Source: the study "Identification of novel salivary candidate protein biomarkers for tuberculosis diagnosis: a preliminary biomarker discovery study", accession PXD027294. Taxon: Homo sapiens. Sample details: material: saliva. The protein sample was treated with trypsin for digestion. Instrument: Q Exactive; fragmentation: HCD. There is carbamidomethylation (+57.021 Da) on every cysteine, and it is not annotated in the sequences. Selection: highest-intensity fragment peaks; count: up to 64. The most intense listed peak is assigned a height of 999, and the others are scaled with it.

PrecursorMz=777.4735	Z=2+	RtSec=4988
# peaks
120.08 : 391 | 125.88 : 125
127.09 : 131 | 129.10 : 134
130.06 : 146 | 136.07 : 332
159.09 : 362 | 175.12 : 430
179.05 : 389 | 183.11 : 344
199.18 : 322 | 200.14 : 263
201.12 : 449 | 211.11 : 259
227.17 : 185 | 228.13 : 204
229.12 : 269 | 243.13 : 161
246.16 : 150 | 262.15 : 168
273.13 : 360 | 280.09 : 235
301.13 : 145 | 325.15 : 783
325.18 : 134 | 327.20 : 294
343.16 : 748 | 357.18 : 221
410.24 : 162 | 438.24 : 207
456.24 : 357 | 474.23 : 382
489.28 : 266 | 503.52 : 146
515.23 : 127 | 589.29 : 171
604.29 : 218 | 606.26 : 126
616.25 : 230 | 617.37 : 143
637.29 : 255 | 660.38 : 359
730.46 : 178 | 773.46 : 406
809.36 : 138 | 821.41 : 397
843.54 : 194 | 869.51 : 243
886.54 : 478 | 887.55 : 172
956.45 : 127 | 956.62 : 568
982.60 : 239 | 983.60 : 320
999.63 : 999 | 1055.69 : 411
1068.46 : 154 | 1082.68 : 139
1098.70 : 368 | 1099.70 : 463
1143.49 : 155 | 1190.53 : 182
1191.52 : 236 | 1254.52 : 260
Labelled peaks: {"175.12": "y1", "262.15": "y2", "489.28": "y4", "660.38": "y5", "773.46": "y6", "886.54": "y7", "999.63": "y8", "1098.70": "y9", "229.12": "b2", "343.16": "b3", "456.24": "b4", "869.51": "y7-NH3", "982.60": "y8-NH3", "211.11": "b2-H2O", "325.15": "b3-H2O", "438.24": "b4-H2O", "201.12": "a2", "327.20": "internal-VNL", "1099.70": "y9 isotope"}
Likeliest peptide: EVNLVLLLK[+43.0058]NLSR
Match confidence: fairly confident
Modifications: carbamylation on K9 | Molecular formula: C69H124N20O20 | Error: +1.5 ppm | Explained intensity: 43% | Species: Homo sapiens | Order not fixed by the main ion series: E1-V2, N10-L11